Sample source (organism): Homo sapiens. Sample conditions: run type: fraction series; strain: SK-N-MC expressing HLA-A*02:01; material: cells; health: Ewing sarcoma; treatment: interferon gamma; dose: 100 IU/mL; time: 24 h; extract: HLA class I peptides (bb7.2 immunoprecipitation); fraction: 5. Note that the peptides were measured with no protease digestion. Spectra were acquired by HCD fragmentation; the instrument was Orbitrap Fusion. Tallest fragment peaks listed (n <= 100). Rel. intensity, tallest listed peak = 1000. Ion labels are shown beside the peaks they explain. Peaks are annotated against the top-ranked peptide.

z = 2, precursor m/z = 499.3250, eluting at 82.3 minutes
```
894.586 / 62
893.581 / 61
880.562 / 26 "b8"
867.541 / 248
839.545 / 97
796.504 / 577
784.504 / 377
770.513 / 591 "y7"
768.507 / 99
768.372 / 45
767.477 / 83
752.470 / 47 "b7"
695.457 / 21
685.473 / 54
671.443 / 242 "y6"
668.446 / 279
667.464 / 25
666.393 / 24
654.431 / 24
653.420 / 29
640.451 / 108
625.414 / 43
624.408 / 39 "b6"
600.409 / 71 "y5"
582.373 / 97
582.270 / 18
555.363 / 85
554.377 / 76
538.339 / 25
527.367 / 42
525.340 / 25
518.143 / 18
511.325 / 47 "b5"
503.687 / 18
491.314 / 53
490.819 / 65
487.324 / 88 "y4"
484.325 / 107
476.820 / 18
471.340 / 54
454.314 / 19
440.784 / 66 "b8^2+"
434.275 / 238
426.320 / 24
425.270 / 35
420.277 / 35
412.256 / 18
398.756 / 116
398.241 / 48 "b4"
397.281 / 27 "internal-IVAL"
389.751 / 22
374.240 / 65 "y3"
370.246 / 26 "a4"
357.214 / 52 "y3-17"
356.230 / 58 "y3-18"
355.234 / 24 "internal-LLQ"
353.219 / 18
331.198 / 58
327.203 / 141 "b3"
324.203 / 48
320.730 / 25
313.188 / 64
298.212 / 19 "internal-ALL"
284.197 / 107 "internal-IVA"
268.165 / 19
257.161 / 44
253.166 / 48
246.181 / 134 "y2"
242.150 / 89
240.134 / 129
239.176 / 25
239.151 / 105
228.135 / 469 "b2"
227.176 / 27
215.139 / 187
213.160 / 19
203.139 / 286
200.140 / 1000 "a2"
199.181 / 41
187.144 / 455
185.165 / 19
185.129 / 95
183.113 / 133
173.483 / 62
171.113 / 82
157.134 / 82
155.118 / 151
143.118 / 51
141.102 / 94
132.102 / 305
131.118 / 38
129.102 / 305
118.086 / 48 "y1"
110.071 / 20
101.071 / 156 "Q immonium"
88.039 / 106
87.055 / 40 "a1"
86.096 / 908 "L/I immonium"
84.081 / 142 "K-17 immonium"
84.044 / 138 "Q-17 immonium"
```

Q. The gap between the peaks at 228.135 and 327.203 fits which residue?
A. Peak-to-peak difference 99.068; matches valine (V), residue mass 99.068.

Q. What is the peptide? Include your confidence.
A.
  NIVALLQKV | very strong
Likely co-fragmented peptide: TLLRALQAL (2+), giving 132.102 -> y1 | 203.139 -> y2 | 215.139 -> b2 | 331.198 -> y3 | 484.325 -> b4 | 555.363 -> b5 | 668.446 -> b6 | 784.504 -> y7 | 796.504 -> b7 | 867.541 -> b8